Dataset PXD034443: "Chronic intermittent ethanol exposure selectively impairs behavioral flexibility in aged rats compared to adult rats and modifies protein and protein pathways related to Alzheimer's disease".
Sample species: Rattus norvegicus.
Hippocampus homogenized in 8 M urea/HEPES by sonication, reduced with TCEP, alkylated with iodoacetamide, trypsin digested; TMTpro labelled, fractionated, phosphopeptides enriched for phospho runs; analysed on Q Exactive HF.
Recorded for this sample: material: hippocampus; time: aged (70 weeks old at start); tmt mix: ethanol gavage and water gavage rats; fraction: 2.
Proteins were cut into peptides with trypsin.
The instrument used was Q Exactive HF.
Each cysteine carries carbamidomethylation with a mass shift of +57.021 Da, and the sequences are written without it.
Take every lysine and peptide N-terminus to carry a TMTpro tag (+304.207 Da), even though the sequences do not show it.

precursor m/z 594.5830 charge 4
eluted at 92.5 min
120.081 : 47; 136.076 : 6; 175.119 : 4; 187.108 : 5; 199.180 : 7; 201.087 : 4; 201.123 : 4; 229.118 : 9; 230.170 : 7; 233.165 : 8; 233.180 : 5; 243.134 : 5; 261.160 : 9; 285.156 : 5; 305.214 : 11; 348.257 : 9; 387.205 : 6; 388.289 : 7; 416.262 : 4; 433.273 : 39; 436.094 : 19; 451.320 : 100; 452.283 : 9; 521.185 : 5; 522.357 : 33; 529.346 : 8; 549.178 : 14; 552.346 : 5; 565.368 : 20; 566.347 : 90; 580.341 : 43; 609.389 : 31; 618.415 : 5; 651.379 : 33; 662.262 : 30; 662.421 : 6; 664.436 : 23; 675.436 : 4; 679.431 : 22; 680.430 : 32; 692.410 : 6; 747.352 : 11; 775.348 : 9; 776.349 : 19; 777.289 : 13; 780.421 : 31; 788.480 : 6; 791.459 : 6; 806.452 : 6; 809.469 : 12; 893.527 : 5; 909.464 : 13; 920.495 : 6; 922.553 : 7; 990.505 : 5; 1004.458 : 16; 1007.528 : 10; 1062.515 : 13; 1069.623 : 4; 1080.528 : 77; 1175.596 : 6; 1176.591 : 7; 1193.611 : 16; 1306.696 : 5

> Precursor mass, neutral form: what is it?
2374.303 Da, i.e. (m/z − 1.00728) × 4.

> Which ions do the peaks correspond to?
  451.32 y1 +K
  522.36 y2 +A
  609.39 y3 +S
  680.43 y4 +A
  809.47 y5 +E
  922.55 y6 +L
  1069.62 y7 +F
  433.27 b1 +Q
  580.34 b2 +F
  651.38 b3 +A
  780.42 b4 +E
  909.46 b5 +E
  1080.53 b7 +NG
  1193.61 b8 +L
  1306.70 b9 +L
  662.42 y4-H2O
  791.46 y5-H2O
  1062.52 b7-H2O
  1175.60 b8-H2O
  1176.59 b8-NH3
  552.35 a2
  201.09 internal AE
  233.17 internal LF-CO
  243.13 internal LE
  261.16 internal LF
  285.16 internal NGL
  120.08 Imm-F
  305.21 tag ion

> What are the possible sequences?
1. QFAEENGLLFLEASAK [99%]

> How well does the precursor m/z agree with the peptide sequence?
Theory gives m/z 594.5830; the error is then 0.0 ppm.

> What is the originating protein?
Ras-related protein Rab-14 (Rab14, P61107), residues 141 to 156.